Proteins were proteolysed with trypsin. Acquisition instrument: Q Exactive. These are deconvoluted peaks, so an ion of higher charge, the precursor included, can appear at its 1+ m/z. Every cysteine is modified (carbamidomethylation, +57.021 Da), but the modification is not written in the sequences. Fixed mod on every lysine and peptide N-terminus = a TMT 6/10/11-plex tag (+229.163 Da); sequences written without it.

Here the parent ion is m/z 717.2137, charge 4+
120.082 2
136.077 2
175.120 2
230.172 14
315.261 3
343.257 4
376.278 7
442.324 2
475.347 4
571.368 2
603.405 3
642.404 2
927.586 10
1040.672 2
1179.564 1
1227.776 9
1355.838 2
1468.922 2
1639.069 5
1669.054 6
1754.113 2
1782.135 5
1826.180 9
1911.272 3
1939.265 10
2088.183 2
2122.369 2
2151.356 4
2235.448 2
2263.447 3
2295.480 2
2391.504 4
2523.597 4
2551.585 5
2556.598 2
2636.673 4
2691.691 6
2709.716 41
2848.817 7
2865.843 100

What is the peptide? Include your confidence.
IVEAIKDQLKLPNLQVK
Confidence: 99%

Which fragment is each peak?
376.278 (y1 +K), 475.347 (y2 +V), 603.405 (y3 +Q), 927.586 (y6 +PNL), 1040.672 (y7 +L), 1639.069 (y10 +QLK), 1754.113 (y11 +D), 2295.480 (y14 +AIK), 2523.597 (y16 +VE), 343.257 (b1 +I), 442.324 (b2 +V), 571.368 (b3 +E), 642.404 (b4 +A), 1227.776 (b7 +IKD), 1355.838 (b8 +Q), 1468.922 (b9 +L), 1826.180 (b10 +K), 1939.265 (b11 +L), 2263.447 (b14 +PNL), 2391.504 (b15 +Q), 315.261 (a1), 1911.272 (a11), 2235.448 (a14), 2865.843 (prec), 230.172 (tag ion)

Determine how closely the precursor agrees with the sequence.
theoretical_mz=717.2132; error=+0.7 ppm.

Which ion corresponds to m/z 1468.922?
m/z 1468.922 is due to b9, that is, the first 9 residues (IVEAIKDQL), charge 1+.

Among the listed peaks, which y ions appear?
y1, y2, y3, y6, y7, y10, y11, y14 and y16.